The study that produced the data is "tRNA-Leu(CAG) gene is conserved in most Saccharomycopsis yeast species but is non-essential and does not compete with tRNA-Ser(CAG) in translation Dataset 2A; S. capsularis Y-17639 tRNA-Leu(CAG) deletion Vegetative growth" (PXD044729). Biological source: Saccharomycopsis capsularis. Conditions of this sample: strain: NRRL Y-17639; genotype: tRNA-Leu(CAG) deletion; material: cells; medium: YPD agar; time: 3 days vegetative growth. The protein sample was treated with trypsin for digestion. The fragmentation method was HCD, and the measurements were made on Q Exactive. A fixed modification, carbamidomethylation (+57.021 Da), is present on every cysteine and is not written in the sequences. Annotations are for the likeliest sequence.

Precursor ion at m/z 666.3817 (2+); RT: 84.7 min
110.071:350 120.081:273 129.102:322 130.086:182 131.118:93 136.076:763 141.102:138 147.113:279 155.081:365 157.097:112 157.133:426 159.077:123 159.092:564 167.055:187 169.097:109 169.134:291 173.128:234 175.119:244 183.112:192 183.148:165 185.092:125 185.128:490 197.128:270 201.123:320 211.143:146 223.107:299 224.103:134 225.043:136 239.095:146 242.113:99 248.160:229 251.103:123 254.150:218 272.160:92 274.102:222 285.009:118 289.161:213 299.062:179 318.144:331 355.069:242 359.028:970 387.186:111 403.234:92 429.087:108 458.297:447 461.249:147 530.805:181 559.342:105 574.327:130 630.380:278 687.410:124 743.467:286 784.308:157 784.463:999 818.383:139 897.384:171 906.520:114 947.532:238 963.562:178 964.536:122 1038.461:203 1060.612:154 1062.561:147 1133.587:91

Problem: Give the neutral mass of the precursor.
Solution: Take the m/z, subtract 1.00728, multiply what remains by 2, and you get 1330.749 Da.

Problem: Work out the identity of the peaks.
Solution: y1 147.113 | y2 248.160 | y4 458.297 | y5 559.342 | y6 630.380 | y7 743.467 | y8 906.520 | y9 963.562 | y10 1060.612 | y10^2+ 530.805 | y11^2+ 574.327 | b2 185.128 | b3 272.160 | y1-H2O 129.102 | y1-NH3 130.086 | b3-H2O 254.150 | a2 157.133 | internal SPG-H2O 224.103 | internal SPG 242.113 | internal PGY 318.144 | Imm-Y 136.076

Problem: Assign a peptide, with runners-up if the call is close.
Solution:
#1 ALSPGYIATPLTK	high